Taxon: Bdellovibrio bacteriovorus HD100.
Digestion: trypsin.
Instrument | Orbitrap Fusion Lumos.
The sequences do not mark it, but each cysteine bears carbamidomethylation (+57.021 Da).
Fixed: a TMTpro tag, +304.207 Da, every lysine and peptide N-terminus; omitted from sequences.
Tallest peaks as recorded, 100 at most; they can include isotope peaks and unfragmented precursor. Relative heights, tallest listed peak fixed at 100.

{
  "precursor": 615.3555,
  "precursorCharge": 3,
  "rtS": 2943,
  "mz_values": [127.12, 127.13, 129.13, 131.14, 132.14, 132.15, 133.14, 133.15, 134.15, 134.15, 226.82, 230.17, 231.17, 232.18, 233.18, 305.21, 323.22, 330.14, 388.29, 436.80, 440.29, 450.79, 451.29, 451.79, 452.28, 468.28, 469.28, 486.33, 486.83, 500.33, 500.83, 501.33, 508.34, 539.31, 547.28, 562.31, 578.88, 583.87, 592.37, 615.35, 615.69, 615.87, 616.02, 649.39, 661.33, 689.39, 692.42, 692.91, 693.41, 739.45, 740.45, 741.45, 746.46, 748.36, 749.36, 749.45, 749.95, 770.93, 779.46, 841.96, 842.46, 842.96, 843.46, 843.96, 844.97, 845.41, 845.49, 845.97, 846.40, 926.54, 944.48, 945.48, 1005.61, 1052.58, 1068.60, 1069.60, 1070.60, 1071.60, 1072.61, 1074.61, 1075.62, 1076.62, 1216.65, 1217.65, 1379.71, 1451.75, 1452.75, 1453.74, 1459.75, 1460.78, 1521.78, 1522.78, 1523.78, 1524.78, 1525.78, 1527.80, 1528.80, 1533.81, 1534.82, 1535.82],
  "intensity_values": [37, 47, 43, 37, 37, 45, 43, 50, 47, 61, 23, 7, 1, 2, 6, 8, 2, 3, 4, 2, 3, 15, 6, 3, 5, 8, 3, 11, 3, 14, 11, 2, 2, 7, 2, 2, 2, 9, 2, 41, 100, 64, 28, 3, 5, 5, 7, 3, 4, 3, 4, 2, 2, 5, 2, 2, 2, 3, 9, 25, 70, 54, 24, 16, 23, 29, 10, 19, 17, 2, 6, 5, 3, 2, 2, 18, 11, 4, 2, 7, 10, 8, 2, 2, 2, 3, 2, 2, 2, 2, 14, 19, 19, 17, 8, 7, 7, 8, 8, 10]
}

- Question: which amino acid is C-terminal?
  Arginine, symbol R.

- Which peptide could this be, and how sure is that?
  YKVPSGGSLGDR
Certainty: confident
Close rivals: n/a

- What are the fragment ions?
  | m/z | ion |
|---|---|
| 127.12 | reporter |
| 127.13 | reporter |
| 129.13 | reporter |
| 131.14 | reporter |
| 132.14 | reporter |
| 132.15 | reporter |
| 133.14 | reporter |
| 133.15 | reporter |
| 134.15 | reporter |
| 134.15 | reporter |
| 305.21 | tag ion |
| 330.14 | y3-NH3+ |
| 440.29 | a1+ |
| 450.79 | b2++ |
| 451.29 | b2++ iso1 |
| 451.79 | b2++ iso2 |
| 468.28 | b1+ |
| 469.28 | b1+ iso1 |
| 500.33 | b3++ |
| 500.83 | b3++ iso1 |
| 501.33 | b3++ iso2 |
| 547.28 | y5+ |
| 592.37 | b5++ |
| 615.35 | p+++ |
| 649.39 | b7++ |
| 661.33 | y7+ |
| 692.91 | b8++ |
| 693.41 | b8++ iso1 |
| 740.45 | b9-H2O++ |
| 748.36 | y8+ |
| 749.36 | y8+ iso1 |
| 749.45 | b9++ |
| 749.95 | b9++ iso1 |
| 845.41 | y9+ |
| 944.48 | y10+ |
| 945.48 | y10+ iso1 |

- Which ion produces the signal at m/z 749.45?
  The peak at m/z 749.45 is b9++: the first 9 residues (YKVPSGGSL), charge 2+.

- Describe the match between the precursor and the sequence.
  Calc. m/z 615.3556, error -0.1 ppm.

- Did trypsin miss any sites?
  Missed cleavages: 1; C-terminal to K2.

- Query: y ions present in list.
  y5, y7, y8, y9 and y10.